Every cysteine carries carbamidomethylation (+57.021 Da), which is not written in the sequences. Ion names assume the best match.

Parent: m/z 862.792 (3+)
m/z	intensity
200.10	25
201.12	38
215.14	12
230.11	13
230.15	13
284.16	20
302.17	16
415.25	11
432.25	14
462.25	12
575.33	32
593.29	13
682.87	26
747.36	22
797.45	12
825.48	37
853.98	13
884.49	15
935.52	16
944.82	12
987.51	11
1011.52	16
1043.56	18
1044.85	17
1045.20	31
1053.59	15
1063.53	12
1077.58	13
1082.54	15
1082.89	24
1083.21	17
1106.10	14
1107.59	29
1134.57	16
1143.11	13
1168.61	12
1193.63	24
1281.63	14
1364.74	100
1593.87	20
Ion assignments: 200.10: internal AGA, 201.12: b2, 215.14: internal IT, 230.11: internal TAG, 230.15: internal TK, 284.16: b3-H2O, 302.17: b3, 462.25: y4, 575.33: y5, 682.87: y12^2, 797.45: y14^2, 825.48: y7, 853.98: y15^2, 935.52: y16^2, 1043.56: y18^2, 1053.59: y9, 1107.59: y20^2, 1143.11: y21^2, 1168.61: y10, 1193.63: y22^2, 1364.74: y12, 1593.87: y14
Candidates, best first:
1. SITAGATDYITKPVDLDHLLGVMR	secure, 99%
Mods: none
Elemental formula: C114H188N30O36S
Calculated monoisotopic mass: 2585.3523 Da
Bond coverage: 13 of 23
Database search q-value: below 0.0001
From protein: Circadian input-output histidine kinase CikA (FRAAL6414, Q0RBZ3)
Species: Frankia alni

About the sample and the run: The biological material was derived from Frankia alni ACN14a. Conditions of this sample: strain: ACN14a. The peptides result from digestion with trypsin. Spectra from Q Exactive.